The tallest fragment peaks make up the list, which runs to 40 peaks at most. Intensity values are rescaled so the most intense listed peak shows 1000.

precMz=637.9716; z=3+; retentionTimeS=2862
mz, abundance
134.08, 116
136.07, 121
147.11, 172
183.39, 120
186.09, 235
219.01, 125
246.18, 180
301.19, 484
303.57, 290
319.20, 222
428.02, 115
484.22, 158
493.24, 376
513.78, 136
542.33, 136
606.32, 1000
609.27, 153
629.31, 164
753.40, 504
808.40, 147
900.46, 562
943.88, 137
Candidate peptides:
1. ANAGPNTNGSQFFIC[Propionamide]TAK - fairly high, 90%
Modified residues: propionamide on C15
Chemical formula: C82H126N24O27S
Theoretical neutral mass: 1910.8945 Da
Error: -0.8 ppm
Intensity explained: 66%
Precursor neutral mass: 1910.893 Da
Termini: one end was not made by the enzyme
Order taken from the database: A1-N2, A3-Q11, T16-A17
Assignments: [(606.32, "y5+"), (900.46, "y7+"), (753.40, "y6+"), (301.19, "y3-H2O+"), (493.24, "y4+"), (186.09, "b2+"), (319.20, "y3+"), (147.11, "y1+"), (609.27, "b7-NH3+")]

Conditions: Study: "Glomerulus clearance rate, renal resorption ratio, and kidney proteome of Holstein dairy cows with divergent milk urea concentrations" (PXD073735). The material is from Bos taurus. Experimental condition: strain: German Holstein; material: kidney cortex and medulla; medium: total mixed ration, 15% crude protein. The digest was prepared with trypsin. The spectra were recorded on Q Exactive HF.